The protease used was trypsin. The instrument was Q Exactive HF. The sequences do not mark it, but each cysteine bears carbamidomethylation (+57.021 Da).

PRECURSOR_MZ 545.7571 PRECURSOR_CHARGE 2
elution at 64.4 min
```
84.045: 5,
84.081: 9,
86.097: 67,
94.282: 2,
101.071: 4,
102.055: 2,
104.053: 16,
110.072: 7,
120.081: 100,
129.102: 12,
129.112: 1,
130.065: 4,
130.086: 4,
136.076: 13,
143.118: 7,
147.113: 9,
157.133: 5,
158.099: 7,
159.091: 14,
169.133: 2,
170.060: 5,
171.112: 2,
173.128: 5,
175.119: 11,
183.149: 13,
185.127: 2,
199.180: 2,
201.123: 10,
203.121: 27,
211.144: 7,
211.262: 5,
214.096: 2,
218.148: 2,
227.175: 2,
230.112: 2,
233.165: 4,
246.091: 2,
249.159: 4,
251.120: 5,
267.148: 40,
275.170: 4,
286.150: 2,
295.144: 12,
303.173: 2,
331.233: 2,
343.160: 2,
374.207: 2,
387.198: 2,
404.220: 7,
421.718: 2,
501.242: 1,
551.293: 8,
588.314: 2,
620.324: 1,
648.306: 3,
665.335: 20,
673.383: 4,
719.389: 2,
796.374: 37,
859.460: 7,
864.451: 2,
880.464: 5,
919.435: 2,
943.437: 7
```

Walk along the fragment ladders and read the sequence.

The precursor m/z of 545.7571 at charge 2+ translates to a neutral mass of 1089.500 Da.

The y series goes from the C-terminus, and its starting value is water plus a proton (19.018):
y1 175.119: +156.101 = R
y2 303.173: +128.054 = Q
y3 404.220: +101.047 = T
y4 551.293: +147.073 = F
y5 665.335: +114.042 = N
y6 796.374: +131.039 = M
y7 943.437: +147.063 = F
Last y ion to MH+: 147.07 = F

Match: FFMNFTQR, calculated mass 1089.507 Da.

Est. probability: 0.90
Labelled peaks: {"y1": 175.119, "y2": 303.173, "y3": 404.220, "y4": 551.293, "y5": 665.335, "y6": 796.374, "y7": 943.437, "b2": 295.144, "y2-NH3": 286.150, "y3-NH3": 387.198, "y5-NH3": 648.306, "a2": 267.148, "int(TQ)": 230.112, "int(MN)": 246.091, "immonium Q-NH3": 84.045, "immonium Q": 101.071, "immonium M": 104.053, "immonium F": 120.081, "immonium R": 129.112}